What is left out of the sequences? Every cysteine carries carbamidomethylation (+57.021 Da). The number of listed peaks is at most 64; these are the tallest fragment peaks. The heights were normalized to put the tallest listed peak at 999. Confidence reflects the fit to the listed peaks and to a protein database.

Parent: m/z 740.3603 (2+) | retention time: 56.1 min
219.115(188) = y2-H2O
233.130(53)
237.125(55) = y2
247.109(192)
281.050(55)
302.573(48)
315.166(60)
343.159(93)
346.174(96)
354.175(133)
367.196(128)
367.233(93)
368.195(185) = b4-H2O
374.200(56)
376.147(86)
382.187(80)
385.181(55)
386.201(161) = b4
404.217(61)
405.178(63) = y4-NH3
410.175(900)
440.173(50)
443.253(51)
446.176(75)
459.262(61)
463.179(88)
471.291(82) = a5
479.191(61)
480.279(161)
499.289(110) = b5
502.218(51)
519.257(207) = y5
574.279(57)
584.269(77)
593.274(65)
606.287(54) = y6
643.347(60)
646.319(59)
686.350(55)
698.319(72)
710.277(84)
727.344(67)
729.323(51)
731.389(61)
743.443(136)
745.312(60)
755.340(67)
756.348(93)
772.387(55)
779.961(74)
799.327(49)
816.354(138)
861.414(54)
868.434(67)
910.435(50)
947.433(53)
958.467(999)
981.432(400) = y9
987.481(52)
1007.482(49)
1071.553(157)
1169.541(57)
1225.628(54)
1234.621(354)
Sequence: ALNSLPYDSPGQAF
Chance of being right: 90%
PTMs: none | Chemical formula: C67H98N16O22 | Calculated mass: 1478.7042 Da | Intensity explained: 20% | Protein: Coatomer subunit gamma (At4g34450, Q0WW26) | Location: 704-717 | Protein's organism: Arabidopsis thaliana | Residues the ladder does not order: A1-S4, P6-D8, P10-Q12, A13-F14

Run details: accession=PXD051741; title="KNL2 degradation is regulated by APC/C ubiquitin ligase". Sample origin: Arabidopsis thaliana. Experimental condition: extract: IgG bead affinity purification, in-gel tryptic digest. Proteolytic enzyme: trypsin. The mass spectrometer was maXis.